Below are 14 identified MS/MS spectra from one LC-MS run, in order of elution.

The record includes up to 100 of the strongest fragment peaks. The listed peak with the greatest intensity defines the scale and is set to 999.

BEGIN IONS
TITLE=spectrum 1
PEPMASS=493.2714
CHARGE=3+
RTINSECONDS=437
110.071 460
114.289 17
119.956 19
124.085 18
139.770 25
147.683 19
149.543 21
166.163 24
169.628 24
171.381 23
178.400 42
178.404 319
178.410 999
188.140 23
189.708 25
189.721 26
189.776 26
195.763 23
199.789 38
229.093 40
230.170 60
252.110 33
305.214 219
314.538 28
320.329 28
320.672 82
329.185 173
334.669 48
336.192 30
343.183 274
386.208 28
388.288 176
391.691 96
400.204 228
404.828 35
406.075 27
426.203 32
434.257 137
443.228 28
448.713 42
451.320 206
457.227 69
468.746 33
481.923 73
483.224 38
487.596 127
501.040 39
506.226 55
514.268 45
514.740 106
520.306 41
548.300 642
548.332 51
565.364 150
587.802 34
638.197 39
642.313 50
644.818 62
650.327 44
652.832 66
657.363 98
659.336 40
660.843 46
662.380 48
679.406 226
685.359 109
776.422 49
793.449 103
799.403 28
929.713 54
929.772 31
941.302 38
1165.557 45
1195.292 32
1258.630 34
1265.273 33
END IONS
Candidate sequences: {"(tmtpro)-ENHNNNK(tmtpro)": 0.99}
Stretches of unproven order: none
Matched peaks:
110.071  imm. H
229.093  int(NN)
252.110  int(NH)
305.214  tag ion
334.669  b_3-NH3²⁺
343.183  b_3²⁺
391.691  b_4-NH3²⁺
400.204  b_4²⁺
434.257  b_1
448.713  b_5-NH3²⁺
451.320  y_1
457.227  b_5²⁺
487.596  prec-NH3³⁺
514.268  y_6-NH3²⁺
520.306  a_2
548.300  b_2
548.332  y_2-NH3
565.364  y_2
657.363  a_3
662.380  y_3-NH3
679.406  y_3
685.359  b_3
776.422  y_4-NH3
793.449  y_4
799.403  b_4

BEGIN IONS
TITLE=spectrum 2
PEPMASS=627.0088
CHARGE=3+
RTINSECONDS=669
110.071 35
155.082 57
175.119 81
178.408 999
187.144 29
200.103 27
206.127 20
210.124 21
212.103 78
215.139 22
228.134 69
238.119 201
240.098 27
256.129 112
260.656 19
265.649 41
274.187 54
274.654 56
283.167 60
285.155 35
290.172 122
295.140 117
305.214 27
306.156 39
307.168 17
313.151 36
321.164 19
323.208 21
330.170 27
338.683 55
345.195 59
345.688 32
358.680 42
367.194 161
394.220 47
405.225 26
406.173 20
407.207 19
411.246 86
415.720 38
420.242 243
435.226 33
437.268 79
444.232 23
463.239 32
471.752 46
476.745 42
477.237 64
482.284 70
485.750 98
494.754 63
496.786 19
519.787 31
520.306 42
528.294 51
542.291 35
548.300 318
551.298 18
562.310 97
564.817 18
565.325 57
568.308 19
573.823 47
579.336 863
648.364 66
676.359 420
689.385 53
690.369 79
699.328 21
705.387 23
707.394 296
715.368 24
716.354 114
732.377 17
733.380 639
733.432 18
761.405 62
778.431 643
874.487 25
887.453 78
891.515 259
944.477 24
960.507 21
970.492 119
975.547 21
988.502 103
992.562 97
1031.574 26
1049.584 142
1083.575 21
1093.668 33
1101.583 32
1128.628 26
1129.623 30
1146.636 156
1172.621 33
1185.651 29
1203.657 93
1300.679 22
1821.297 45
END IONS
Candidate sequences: {"(tmtpro)-DQQGPGTLAQPAHVR": 0.99}
Stretches of unproven order: none
Matched peaks:
110.071  imm. H
155.082  int(GP)
175.119  y_1
187.144  int(TL-CO)
200.103  int(AQ)
206.127  y_3²⁺
212.103  int(GPG)
215.139  int(TL)
238.119  int(PGT-H2O)
256.129  int(PGT)
274.187  y_2
290.172  y_5²⁺
305.214  tag ion
306.156  int(PAH)
313.151  int(GPGT)
345.688  y_6-NH3²⁺
394.220  y_3-NH3
405.225  int(PAHV)
411.246  y_3
420.242  b_1
482.284  y_4
496.786  y_9²⁺
520.306  a_2
548.300  b_2
562.310  y_5-NH3
564.817  y_11-H2O²⁺
568.308  int(PGTLAQ)
573.823  y_11²⁺
579.336  y_5
648.364  a_3
676.359  b_3
690.369  y_6-NH3
705.387  a_4
707.394  y_6
715.368  b_4-H2O
716.354  b_4-NH3
733.380  b_4
761.405  y_7-NH3
778.431  y_7
874.487  y_8-NH3
887.453  b_6
891.515  y_8
960.507  a_7
970.492  b_7-H2O
988.502  b_7
992.562  y_9
1031.574  y_10-H2O
1049.584  y_10
1083.575  b_8-H2O
1101.583  b_8
1128.628  y_11-H2O
1129.623  y_11-H2O 13C
1146.636  y_11
1172.621  b_9
1185.651  y_12-H2O
1203.657  y_12
1300.679  b_10

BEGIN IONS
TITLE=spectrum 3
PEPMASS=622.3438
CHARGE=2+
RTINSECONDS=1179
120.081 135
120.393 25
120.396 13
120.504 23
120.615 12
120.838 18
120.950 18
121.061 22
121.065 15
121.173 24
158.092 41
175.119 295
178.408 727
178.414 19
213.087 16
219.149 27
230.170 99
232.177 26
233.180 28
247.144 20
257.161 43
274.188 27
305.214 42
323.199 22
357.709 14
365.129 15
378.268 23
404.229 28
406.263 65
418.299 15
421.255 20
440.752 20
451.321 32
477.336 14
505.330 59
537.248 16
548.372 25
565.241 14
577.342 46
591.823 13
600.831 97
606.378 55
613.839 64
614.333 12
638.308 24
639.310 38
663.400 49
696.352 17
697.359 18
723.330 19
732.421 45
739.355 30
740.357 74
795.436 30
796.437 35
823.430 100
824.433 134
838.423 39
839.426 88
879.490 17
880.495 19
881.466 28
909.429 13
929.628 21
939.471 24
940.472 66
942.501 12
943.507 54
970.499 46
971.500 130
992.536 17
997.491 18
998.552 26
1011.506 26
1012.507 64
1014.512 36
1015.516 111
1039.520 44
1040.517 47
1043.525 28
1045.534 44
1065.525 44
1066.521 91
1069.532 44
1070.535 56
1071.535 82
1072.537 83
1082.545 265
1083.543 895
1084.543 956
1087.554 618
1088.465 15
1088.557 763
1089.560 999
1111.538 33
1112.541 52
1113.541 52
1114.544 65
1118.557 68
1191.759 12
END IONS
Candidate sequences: {"(tmtpro)-TVTGC(cam)FVR": 0.90}
Stretches of unproven order: none
Matched peaks:
120.081  imm. F
158.092  y_1-NH3
175.119  y_1
257.161  y_2-NH3
274.188  y_2
305.214  tag ion
378.268  a_1
404.229  y_3-NH3
406.263  b_1
421.255  y_3
477.336  a_2
505.330  b_2
606.378  b_3
638.308  y_5
663.400  b_4
739.355  y_6
795.436  a_5
823.430  b_5
838.423  y_7
942.501  a_6
970.499  b_6

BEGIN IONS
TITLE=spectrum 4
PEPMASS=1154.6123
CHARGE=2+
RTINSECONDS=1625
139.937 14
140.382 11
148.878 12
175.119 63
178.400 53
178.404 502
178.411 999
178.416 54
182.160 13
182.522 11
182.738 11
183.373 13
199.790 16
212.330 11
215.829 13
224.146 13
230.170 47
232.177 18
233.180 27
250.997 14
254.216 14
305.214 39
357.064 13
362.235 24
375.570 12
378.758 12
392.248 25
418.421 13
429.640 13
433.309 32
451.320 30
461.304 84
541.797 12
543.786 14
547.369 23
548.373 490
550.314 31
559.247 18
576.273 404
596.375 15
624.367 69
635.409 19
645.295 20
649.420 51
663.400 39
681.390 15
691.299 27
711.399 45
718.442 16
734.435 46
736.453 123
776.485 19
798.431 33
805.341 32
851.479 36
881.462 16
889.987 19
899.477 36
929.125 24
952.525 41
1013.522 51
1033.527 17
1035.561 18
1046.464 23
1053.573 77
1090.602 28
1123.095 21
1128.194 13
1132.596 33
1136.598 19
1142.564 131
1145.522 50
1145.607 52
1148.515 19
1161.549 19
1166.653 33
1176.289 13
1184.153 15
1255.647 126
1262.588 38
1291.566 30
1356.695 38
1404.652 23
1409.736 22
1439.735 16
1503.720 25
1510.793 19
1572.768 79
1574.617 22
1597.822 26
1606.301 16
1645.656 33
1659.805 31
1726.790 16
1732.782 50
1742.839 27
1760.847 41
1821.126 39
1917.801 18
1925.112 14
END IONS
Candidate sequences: {"(tmtpro)-GVYSSTNELTTDSTPK(tmtpro)": 0.99}
Stretches of unproven order: none
Matched peaks:
305.214  tag ion
362.235  b_1
433.309  a_2
451.320  y_1
461.304  b_2
548.373  y_2
596.375  a_3
624.367  b_3
649.420  y_3
711.399  b_4
718.442  y_4-H2O
736.453  y_4
798.431  b_5
851.479  y_5
881.462  b_6-H2O
899.477  b_6
952.525  y_6
1013.522  b_7
1035.561  y_7-H2O
1053.573  y_7
1142.564  b_8
1145.607  prec-H2O²⁺
1166.653  y_8
1255.647  b_9
1356.695  b_10
1409.736  y_10
1439.735  b_11-H2O
1510.793  y_11
1572.768  b_12
1597.822  y_12
1659.805  b_13
1742.839  b_14-H2O
1760.847  b_14

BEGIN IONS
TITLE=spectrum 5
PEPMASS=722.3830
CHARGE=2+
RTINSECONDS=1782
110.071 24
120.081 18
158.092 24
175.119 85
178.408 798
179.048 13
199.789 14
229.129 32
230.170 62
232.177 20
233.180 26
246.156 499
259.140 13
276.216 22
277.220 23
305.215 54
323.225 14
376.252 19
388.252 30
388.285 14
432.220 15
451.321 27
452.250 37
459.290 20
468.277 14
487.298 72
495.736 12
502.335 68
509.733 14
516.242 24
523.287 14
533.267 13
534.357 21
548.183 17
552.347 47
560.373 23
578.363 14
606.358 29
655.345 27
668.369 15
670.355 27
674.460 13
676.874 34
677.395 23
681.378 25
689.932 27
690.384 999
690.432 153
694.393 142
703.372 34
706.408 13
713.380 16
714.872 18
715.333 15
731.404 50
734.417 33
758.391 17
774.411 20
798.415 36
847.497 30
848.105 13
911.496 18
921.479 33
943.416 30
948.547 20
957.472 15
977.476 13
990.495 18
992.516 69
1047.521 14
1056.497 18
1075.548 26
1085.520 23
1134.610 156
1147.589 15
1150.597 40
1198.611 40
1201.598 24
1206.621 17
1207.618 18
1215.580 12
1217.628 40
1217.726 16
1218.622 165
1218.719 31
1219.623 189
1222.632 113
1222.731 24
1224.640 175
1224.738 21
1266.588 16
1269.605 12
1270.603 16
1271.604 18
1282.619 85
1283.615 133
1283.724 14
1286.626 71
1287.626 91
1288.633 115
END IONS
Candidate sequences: {"(tmtpro)-M(ox)AFAGLTADAR": 0.99}
Stretches of unproven order: A8-D9
Matched peaks:
120.081  imm. F
158.092  y_1-NH3
175.119  y_1
229.129  y_2-NH3
246.156  y_2
305.215  tag ion
432.220  y_4
452.250  b_1
459.290  b_2-CH4SO
516.242  y_5-NH3
523.287  b_2
533.267  y_5
606.358  b_3-CH4SO
670.355  b_3
677.395  b_4-CH4SO
690.384  prec-CH4SO²⁺
703.372  y_7
713.380  prec-H2O²⁺
734.417  b_5-CH4SO
774.411  y_8
798.415  b_5
847.497  b_6-CH4SO
911.496  b_6
921.479  y_9
948.547  b_7-CH4SO
992.516  y_10
1134.610  b_9-CH4SO
1198.611  b_9

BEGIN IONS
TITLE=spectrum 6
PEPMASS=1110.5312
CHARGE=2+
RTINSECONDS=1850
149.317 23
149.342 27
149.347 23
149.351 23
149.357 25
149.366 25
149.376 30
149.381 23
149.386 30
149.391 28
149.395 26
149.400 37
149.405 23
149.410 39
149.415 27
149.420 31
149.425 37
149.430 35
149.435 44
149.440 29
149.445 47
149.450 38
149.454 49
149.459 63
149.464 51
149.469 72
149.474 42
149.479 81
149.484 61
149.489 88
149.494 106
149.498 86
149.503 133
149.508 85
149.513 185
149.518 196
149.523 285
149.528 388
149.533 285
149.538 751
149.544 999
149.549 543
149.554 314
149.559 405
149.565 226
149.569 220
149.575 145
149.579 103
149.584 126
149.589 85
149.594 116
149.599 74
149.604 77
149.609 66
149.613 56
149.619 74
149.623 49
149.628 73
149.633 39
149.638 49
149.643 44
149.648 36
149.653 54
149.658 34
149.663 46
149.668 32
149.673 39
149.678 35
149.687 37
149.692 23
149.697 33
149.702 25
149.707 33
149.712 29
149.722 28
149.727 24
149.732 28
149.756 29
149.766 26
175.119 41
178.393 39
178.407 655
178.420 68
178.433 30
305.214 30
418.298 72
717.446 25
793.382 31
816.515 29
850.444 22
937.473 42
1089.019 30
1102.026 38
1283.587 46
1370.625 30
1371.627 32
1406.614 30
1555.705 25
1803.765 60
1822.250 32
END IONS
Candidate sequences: {"(tmtpro)-LSC(cam)GQSPYTETTTWER": 0.90}
Stretches of unproven order: S2-C3, G4-Q5, P7-E10, T11-E15
Matched peaks:
175.119  y_1
305.214  tag ion
418.298  b_1
793.382  y_6
850.444  b_5
937.473  b_6
1102.026  prec-NH3²⁺
1283.587  y_10
1370.625  y_11
1371.627  y_11 13C
1555.705  y_13

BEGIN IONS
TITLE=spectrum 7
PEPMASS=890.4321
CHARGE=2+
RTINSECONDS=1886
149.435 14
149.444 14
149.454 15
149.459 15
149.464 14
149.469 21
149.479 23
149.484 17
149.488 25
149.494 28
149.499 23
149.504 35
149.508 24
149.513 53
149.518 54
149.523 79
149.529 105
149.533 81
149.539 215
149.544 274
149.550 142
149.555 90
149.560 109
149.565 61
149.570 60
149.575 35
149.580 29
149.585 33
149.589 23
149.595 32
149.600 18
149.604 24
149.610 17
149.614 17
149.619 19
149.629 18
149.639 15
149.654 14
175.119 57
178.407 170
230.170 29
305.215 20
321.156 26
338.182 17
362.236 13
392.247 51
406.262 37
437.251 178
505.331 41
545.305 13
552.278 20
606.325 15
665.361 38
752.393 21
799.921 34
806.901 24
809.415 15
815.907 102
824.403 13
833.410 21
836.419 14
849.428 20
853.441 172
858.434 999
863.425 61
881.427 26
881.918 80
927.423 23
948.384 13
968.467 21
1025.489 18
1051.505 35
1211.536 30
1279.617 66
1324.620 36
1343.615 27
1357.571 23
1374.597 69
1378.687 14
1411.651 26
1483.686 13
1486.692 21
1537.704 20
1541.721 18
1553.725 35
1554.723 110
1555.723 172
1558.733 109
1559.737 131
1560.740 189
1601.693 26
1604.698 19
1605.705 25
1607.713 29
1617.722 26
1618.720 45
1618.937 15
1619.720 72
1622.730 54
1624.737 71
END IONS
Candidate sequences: {"(tmtpro)-SLC(cam)M(ox)DTSLDVYR": 0.90}
Stretches of unproven order: S7-L8
Matched peaks:
175.119  y_1
305.215  tag ion
321.156  y_2-NH3
338.182  y_2
392.247  b_1
437.251  y_3
505.331  b_2
552.278  y_4
665.361  b_3
752.393  y_6
836.419  y_7-NH3
853.441  y_7
858.434  prec-CH4SO²⁺
863.425  b_5-CH4SO
881.427  prec-H2O²⁺
881.918  prec-NH3²⁺
927.423  b_5
968.467  y_8
1051.505  y_9-CH4SO
1211.536  y_10-CH4SO
1279.617  b_9-CH4SO
1324.620  y_11-CH4SO
1343.615  b_9
1378.687  b_10-CH4SO

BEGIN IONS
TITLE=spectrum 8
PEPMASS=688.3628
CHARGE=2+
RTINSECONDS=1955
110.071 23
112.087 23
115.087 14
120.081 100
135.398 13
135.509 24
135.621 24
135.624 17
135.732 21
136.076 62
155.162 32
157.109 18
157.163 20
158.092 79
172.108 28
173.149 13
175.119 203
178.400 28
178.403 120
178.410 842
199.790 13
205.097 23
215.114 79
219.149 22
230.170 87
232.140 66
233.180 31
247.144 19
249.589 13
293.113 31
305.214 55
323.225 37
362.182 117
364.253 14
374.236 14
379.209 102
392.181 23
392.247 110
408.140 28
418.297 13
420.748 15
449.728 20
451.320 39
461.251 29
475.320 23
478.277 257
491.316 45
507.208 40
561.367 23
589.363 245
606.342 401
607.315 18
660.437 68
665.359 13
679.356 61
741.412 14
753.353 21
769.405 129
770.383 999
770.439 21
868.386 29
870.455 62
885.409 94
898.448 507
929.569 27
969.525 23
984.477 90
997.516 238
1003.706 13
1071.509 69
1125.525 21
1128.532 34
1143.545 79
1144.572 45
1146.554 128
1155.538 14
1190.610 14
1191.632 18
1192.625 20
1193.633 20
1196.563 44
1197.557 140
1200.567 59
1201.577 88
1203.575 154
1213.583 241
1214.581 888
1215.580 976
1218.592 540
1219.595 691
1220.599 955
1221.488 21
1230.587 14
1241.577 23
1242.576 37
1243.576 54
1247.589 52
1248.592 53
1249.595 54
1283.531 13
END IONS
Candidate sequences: {"(tmtpro)-SVDYEVFGR": 0.99}
Stretches of unproven order: none
Matched peaks:
112.087  imm. R-NH3
120.081  imm. F
136.076  imm. Y
157.109  y_1-H2O
158.092  y_1-NH3
175.119  y_1
215.114  y_2-NH3
232.140  y_2
305.214  tag ion
362.182  y_3-NH3
364.253  a_1
379.209  y_3
392.181  int(YEV)
392.247  b_1
408.140  int(DYE)
461.251  y_4-NH3
478.277  y_4
491.316  b_2
507.208  int(VDYE)
606.342  b_3
607.315  y_5
679.356  prec-H2O²⁺
741.412  a_4
753.353  y_6-NH3
769.405  b_4
770.383  y_6
868.386  y_7-NH3
870.455  a_5
885.409  y_7
898.448  b_5
969.525  a_6
984.477  y_8
997.516  b_6

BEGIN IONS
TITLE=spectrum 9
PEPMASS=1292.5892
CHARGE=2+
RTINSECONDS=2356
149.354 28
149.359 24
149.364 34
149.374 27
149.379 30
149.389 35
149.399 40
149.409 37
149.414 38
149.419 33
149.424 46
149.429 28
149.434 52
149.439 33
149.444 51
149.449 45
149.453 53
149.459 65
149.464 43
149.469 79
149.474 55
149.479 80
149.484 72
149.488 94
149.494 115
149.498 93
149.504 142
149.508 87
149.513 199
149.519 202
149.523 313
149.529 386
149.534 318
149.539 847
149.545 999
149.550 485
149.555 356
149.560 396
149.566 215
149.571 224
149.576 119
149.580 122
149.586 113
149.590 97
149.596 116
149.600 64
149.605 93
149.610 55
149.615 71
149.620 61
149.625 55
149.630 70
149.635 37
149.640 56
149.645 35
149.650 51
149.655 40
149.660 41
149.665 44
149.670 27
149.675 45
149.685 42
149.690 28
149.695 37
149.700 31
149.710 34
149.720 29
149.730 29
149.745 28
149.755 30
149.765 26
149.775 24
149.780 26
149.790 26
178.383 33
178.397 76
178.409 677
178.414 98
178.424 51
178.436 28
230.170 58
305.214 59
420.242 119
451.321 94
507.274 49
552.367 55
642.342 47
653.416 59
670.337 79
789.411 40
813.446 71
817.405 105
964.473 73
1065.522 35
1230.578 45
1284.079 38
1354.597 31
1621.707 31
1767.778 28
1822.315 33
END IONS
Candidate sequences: {"(tmtpro)-DSYFFTC(cam)EC(cam)QEC(cam)TTK(tmtpro)": 0.90}
Stretches of unproven order: C7-E8, C9-E11
Matched peaks:
305.214  tag ion
420.242  b_1
451.321  y_1
507.274  b_2
552.367  y_2
642.342  a_3
653.416  y_3
670.337  b_3
789.411  a_4
813.446  y_4
817.405  b_4
964.473  b_5
1065.522  b_6
1230.578  y_7
1284.079  prec-NH3²⁺
1354.597  b_8
1767.778  y_11

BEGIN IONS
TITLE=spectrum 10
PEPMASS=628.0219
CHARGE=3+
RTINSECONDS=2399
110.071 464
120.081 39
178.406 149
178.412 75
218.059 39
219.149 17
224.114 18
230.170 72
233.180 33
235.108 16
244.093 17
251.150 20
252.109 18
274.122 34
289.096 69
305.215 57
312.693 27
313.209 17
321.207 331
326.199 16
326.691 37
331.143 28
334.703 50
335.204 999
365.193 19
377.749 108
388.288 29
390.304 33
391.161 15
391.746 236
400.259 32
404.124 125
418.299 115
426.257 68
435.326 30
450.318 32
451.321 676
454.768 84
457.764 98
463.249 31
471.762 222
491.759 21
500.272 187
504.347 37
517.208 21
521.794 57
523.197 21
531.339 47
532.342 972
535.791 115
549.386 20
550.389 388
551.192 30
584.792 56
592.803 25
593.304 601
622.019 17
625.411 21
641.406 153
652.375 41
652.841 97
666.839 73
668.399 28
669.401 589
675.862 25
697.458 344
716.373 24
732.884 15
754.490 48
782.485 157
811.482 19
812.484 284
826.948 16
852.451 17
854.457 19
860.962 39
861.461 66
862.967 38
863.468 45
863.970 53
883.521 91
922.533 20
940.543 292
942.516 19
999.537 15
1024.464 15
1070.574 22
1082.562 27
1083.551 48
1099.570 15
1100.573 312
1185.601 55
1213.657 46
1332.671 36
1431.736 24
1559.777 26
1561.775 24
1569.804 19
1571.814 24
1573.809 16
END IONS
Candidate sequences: {"(tmtpro)-LNHLC(cam)GADFVK(tmtpro)": 0.99}
Stretches of unproven order: none
Matched peaks:
110.071  imm. H
120.081  imm. F
218.059  int(C(cam)G)
224.114  int(NH-CO)
244.093  int(GAD)
251.150  int(HL)
252.109  int(NH)
274.122  int(LC(cam))
289.096  int(C(cam)GA)
305.215  tag ion
326.199  b_3-H2O²⁺
326.691  b_3-NH3²⁺
331.143  int(LC(cam)G)
335.204  b_3²⁺
365.193  int(NHL)
390.304  a_1
391.161  int(GADF)
391.746  b_4²⁺
404.124  int(C(cam)GAD)
418.299  b_1
451.321  y_1
463.249  b_5-NH3²⁺
471.762  b_5²⁺
491.759  b_6-NH3²⁺
500.272  b_6²⁺
504.347  a_2
532.342  b_2
535.791  b_7²⁺
550.389  y_2
584.792  b_8-NH3²⁺
593.304  b_8²⁺
622.019  prec-H2O³⁺
641.406  a_3
652.375  b_3-NH3
666.839  b_9²⁺
669.401  b_3
675.862  y_9²⁺
697.458  y_3
716.373  b_10²⁺
732.884  y_10²⁺
754.490  a_4
782.485  b_4
812.484  y_4
883.521  y_5
922.533  y_6-H2O
940.543  y_6
942.516  b_5
999.537  b_6
1070.574  b_7
1082.562  y_7-H2O
1083.551  y_7-NH3
1100.573  y_7
1185.601  b_8
1213.657  y_8
1332.671  b_9
1431.736  b_10

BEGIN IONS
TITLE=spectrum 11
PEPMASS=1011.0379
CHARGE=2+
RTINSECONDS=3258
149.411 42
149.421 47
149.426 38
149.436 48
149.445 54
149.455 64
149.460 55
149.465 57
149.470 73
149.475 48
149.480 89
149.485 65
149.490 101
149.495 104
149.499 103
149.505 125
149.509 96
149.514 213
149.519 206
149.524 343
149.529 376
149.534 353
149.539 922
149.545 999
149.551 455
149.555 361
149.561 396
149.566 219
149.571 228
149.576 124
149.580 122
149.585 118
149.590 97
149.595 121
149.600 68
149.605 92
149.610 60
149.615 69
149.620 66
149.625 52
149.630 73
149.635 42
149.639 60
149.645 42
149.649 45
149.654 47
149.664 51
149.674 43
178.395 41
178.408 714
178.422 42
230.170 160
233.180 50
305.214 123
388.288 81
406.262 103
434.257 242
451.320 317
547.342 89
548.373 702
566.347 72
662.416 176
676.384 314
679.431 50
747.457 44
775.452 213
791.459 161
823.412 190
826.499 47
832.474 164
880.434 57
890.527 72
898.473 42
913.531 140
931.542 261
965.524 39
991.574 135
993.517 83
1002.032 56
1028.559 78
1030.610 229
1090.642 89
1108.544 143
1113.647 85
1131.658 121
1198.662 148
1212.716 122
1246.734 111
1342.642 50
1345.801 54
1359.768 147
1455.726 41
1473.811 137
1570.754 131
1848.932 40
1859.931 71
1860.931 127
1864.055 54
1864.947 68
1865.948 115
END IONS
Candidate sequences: {"(tmtpro)-TSNTDGIDSFLDK(tmtpro)": 0.90}
Stretches of unproven order: S2-D5
Matched peaks:
305.214  tag ion
406.262  b_1
451.320  y_1
566.347  y_2
679.431  y_3
823.412  b_5
826.499  y_4
880.434  b_6
913.531  y_5
965.524  a_7
993.517  b_7
1002.032  prec-H2O²⁺
1028.559  y_6
1108.544  b_8
1198.662  y_8
1342.642  b_10
1455.726  b_11
1570.754  b_12

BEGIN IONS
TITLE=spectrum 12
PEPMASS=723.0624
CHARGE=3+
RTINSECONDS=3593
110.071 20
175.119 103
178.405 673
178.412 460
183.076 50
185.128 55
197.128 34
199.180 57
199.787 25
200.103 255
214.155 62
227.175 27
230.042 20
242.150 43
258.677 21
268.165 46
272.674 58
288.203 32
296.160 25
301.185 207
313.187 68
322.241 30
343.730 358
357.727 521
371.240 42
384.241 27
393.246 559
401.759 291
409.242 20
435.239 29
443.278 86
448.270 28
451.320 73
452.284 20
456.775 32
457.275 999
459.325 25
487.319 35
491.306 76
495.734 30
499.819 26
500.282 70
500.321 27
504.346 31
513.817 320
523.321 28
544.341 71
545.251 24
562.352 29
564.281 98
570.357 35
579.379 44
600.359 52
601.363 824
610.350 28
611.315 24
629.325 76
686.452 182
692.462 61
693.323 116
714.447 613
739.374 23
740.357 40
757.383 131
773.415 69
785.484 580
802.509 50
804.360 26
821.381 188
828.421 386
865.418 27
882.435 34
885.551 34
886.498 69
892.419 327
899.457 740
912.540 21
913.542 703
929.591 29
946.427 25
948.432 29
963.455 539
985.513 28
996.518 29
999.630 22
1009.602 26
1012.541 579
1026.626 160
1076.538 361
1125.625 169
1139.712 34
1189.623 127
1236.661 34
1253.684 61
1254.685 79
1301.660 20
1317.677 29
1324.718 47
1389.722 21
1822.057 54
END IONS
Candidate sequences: {"(tmtpro)-FASYINNDM(ox)VLQK(tmtpro)": 0.90}
Stretches of unproven order: N6-V10
Matched peaks:
451.320  y_1
452.284  b_1
523.321  b_2
562.352  y_2-NH3
579.379  y_2
610.350  b_3
692.462  y_3
773.415  b_4
886.498  b_5

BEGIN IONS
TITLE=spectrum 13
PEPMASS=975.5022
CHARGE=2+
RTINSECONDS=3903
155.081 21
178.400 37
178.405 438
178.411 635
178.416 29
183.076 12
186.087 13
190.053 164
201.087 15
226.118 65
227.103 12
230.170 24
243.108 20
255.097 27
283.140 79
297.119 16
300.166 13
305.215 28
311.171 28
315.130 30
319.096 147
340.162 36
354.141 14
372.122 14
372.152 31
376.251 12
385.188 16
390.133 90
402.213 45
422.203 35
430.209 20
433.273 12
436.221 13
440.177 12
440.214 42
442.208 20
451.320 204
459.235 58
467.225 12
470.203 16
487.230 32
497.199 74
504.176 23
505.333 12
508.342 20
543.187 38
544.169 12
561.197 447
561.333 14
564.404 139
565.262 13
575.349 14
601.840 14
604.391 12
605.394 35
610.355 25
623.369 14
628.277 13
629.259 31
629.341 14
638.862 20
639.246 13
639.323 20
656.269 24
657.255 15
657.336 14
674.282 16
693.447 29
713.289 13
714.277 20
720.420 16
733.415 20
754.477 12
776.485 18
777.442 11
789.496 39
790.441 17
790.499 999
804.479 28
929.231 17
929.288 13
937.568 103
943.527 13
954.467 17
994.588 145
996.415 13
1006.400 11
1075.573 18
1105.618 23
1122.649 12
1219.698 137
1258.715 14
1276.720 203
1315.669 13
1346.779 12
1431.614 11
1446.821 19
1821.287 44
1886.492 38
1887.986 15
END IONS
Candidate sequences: {"(ac)-M(ox)EANGLGPQGFPELK(tmtpro)": 0.99}
Stretches of unproven order: none
Matched peaks:
155.081  int(GP)
183.076  int(EA-H2O)
186.087  int(AN)
190.053  b_1
201.087  int(EA)
226.118  int(PQ)
227.103  int(PE)
243.108  int(ANG)
255.097  b_2-CH4SO
283.140  int(GPQ)
297.119  int(EAN-H2O)
305.215  tag ion
315.130  int(EAN)
319.096  b_2
340.162  int(GPQG)
372.122  b_3-H2O
372.152  int(EANG)
390.133  b_3
430.209  int(PQGF)
440.177  b_4-CH4SO
451.320  y_1
497.199  b_5-CH4SO
504.176  b_4
543.187  b_5-H2O
544.169  b_5-NH3
561.197  b_5
564.404  y_2
601.840  y_8-NH3²⁺
610.355  y_8²⁺
638.862  y_9²⁺
656.269  b_6-H2O
657.255  b_6-NH3
674.282  b_6
693.447  y_3
713.289  b_7-H2O
714.277  b_7-NH3
790.499  y_4
937.568  y_5
994.588  y_6
996.415  b_10-NH3
1105.618  y_7-NH3
1122.649  y_7
1219.698  y_8
1258.715  y_9-H2O
1276.720  y_9
1446.821  y_11

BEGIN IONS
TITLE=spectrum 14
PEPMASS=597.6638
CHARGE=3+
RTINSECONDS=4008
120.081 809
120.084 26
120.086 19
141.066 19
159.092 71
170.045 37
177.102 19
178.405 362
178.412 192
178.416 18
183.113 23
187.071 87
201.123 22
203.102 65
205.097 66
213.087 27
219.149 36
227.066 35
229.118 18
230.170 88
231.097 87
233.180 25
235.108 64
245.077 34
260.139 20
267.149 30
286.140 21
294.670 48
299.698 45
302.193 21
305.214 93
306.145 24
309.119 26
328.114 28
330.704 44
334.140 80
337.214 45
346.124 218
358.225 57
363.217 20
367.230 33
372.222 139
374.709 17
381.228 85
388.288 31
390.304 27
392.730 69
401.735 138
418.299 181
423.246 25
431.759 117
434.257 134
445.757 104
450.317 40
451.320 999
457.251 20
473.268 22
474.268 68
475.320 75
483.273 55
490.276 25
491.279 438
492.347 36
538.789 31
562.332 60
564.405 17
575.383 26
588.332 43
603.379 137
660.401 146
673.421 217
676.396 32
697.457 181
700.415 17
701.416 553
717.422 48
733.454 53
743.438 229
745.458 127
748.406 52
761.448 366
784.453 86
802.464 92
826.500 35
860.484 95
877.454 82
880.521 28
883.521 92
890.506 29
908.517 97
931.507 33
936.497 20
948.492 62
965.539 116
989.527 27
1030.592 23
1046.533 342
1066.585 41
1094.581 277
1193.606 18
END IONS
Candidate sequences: {"(tmtpro)-EGPITEDFFK(tmtpro)": 0.99}
Stretches of unproven order: none
Matched peaks:
120.081  imm. F
299.698  y_2²⁺
305.214  tag ion
328.114  int(TED-H2O)
346.124  int(TED)
434.257  b_1
451.320  y_1
473.268  b_2-H2O
491.279  b_2
588.332  b_3
673.421  a_4
701.416  b_4
745.458  y_3
784.453  b_5-H2O
802.464  b_5
860.484  y_4
931.507  b_6
989.527  y_5
1046.533  b_7
1193.606  b_8

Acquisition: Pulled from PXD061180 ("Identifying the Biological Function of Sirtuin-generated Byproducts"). Organism(s): Homo sapiens. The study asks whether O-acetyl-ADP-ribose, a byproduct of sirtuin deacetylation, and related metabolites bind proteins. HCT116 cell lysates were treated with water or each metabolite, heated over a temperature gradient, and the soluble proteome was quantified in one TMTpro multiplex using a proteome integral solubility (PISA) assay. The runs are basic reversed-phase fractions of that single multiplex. Sample conditions: strain: HCT116; material: cell lysate; extract: soluble fraction after 48-58 °C heat gradient; multiplexed treatments: water control, O-acetyl-ADP-ribose, ADP-ribose, nicotinamide, NAD, AMP (1 mM each). Protein cleavage by trypsin. Fragmentation: HCD; instrument: Orbitrap Fusion Lumos.